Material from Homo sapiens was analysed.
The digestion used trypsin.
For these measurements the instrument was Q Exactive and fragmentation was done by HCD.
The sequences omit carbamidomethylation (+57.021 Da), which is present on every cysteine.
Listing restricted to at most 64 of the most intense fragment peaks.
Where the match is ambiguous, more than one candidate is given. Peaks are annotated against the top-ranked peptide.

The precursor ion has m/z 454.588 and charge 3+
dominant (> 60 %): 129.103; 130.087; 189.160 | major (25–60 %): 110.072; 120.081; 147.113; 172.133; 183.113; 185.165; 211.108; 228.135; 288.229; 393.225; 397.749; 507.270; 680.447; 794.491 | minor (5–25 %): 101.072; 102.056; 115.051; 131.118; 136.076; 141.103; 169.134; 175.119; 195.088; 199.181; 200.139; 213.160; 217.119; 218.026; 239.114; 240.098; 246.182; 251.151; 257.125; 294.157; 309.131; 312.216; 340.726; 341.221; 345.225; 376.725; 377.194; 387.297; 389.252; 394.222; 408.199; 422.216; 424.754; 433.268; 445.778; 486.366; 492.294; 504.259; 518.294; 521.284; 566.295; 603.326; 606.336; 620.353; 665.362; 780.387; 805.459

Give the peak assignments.
129.103 is y1-H2O | 130.087 is y1-NH3 | 185.165 is a2 | 120.081 is imm F | 147.113 is y1 | 101.072 is imm Q | 389.252 is y2 | 213.160 is b2 | 665.362 is y4 | 518.294 is y3 | 341.221 is b3 | 566.295 is y8-H2O 2+ | 102.056 is imm E | 780.387 is y5

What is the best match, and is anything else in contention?
IVQQLDFEK[GG]K, probability 99%

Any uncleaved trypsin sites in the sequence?
Zero missed sites.

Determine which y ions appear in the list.
y1, y2, y3, y4 and y5.

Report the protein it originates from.
Protocadherin Fat 1 (FAT1, Q14517), residues 985 to 994.